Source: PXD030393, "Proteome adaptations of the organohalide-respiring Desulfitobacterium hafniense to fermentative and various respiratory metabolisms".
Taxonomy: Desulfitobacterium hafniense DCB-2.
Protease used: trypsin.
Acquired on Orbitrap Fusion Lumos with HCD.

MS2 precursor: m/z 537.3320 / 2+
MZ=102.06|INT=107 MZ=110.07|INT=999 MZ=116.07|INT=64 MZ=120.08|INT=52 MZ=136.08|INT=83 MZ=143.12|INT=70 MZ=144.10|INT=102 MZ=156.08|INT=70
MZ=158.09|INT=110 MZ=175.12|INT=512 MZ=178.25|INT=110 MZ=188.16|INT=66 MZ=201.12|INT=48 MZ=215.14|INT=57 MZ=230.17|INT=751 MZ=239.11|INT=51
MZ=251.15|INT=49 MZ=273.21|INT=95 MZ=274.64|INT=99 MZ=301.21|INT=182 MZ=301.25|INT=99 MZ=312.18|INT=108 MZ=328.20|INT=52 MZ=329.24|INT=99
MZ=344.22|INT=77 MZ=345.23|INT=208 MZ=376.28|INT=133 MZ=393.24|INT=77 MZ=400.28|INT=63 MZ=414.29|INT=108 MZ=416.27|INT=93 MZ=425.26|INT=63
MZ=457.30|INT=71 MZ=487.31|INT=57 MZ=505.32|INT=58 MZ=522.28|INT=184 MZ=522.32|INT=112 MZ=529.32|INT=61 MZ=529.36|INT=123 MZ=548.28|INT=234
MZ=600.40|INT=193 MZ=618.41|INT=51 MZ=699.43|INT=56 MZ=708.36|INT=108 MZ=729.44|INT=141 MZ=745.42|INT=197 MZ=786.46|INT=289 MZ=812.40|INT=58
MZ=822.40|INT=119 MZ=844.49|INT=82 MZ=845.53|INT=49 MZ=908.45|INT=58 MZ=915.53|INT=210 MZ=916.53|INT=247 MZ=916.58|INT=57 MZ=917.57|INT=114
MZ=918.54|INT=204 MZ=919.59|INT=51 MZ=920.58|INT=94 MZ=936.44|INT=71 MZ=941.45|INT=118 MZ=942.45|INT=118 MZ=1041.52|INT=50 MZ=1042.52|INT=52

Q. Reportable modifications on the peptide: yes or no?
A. Yes. Reportable: a TMT 6/10/11-plex tag on the N-terminus.

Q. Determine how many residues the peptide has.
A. 8 residues in total.

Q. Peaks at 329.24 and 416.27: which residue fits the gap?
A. For a gap of 87.03, the match is serine (S), with residue mass 87.03.

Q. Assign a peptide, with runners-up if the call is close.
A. [TMT6plex]-VSLAEGIR
ID confidence: very high, 99%

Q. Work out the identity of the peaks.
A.
* 175.12 = y1
* 345.23 = y3
* 745.42 = y7
* 329.24 = b1
* 416.27 = b2
* 529.36 = b3
* 600.40 = b4
* 729.44 = b5
* 786.46 = b6
* 158.09 = y1-NH3
* 328.20 = y3-NH3
* 301.25 = a1
* 102.06 = imm. E
* 230.17 = intact tag

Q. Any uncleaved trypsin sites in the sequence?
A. Count: 0.

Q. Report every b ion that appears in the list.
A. b1, b2, b3, b4, b5 and b6.